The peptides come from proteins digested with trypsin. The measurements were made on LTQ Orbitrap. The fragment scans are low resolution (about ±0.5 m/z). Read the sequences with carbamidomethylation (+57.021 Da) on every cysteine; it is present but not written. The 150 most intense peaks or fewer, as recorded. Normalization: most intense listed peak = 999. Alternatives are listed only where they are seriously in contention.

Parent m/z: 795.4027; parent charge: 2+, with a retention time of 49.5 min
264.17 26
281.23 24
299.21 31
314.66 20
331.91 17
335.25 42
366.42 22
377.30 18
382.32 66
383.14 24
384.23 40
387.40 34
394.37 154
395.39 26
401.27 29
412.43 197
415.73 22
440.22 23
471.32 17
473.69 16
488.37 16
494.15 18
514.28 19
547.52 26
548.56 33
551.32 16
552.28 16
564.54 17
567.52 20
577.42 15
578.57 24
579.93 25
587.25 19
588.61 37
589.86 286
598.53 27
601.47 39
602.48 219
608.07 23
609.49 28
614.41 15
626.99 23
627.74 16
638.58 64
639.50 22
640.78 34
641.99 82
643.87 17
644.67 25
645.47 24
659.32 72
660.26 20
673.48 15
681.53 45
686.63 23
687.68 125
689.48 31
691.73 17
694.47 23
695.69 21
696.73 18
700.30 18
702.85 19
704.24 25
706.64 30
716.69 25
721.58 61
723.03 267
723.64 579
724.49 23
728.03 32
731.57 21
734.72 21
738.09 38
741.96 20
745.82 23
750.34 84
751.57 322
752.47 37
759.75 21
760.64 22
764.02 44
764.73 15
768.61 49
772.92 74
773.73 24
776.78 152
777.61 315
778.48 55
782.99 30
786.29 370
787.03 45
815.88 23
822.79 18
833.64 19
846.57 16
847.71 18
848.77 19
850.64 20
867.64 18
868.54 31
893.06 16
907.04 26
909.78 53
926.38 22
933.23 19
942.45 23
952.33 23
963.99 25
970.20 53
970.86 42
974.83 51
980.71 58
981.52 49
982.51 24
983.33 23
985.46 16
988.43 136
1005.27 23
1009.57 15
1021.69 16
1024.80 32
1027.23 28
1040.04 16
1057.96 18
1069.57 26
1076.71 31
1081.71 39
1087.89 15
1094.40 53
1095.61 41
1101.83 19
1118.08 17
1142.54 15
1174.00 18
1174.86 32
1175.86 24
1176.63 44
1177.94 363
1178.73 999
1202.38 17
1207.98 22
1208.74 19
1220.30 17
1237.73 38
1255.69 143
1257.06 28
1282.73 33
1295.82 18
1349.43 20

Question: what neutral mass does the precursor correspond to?
Neutral mass = 2 × (m/z − 1.00728) = 1588.791 Da.

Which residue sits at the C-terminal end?
R, that is, arginine.

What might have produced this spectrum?
GSPGIPGDSGYPGLPGR(+6)
ID confidence: 0.99

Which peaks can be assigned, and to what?
281.23 → b4-H2O
299.21 → b4
335.25 → y3
394.37 → b5-H2O
395.39 → b5-H2O 13C
412.43 → b5
589.86 → y12++
602.48 → y6
681.53 → b8
723.64 → y15++
750.34 → b9-H2O
786.29 → precursor-H2O++
988.43 → b11
1081.71 → y11
1178.73 → y12
1237.73 → b14-H2O
1255.69 → b14

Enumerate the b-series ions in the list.
b4, b5, b8, b11 and b14.